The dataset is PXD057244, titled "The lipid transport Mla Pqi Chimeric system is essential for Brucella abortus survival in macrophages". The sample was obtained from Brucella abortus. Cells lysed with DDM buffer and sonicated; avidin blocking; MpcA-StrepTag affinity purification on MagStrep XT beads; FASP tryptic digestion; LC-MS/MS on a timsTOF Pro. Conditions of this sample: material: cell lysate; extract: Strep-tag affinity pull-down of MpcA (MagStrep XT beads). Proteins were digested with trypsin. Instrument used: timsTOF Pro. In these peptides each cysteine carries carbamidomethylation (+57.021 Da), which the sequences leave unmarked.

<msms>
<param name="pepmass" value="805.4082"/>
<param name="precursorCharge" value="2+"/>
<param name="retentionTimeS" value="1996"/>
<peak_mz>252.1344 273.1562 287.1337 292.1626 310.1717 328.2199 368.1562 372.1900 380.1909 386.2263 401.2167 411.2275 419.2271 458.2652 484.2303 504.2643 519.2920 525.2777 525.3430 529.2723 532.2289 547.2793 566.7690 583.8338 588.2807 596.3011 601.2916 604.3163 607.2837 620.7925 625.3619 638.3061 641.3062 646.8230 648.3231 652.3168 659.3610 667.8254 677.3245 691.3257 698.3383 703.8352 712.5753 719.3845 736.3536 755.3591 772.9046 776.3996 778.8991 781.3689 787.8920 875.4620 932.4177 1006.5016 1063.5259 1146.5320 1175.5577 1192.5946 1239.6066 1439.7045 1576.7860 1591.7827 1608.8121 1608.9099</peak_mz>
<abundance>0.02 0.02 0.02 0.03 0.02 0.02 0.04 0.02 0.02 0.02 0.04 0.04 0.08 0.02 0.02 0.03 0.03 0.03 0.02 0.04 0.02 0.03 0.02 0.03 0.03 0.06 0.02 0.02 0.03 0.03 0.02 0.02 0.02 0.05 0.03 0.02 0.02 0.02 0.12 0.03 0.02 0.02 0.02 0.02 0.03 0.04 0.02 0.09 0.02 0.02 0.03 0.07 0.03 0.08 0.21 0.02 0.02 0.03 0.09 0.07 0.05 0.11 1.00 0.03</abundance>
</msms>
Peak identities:
ion	m/z
y2	310.1717
y3	411.2275
y5	677.3245
y6	776.3996
y7	875.4620
y8	1006.5016
y9	1063.5259
y10++	596.3011
y11++	646.8230
y12	1439.7045
b4	419.2271
b5	547.2793
b6	604.3163
y11-NH3++	638.3061
b4-H2O	401.2167
b5-H2O	529.2723
a5	519.2920
internal TQG	287.1337
internal HET	368.1562
Proposed sequence: GLFTQGMVVHETYK (high, 99%)
PTMs: none; Formula: C73H112N18O21S; Theoretical neutral mass: 1608.7970 Da; Precursor error: +3.0 ppm; Explained intensity: 33%; Backbone bonds with an ion: 10 of 13; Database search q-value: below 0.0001; From protein: Leucine--tRNA ligase (leuS, Q57B80); Location: 577-590; Organism: Brucella abortus; Neutral mass: 1608.802 Da; Residues whose order the peaks leave open: G1-L2, H10-E11, Y13-K14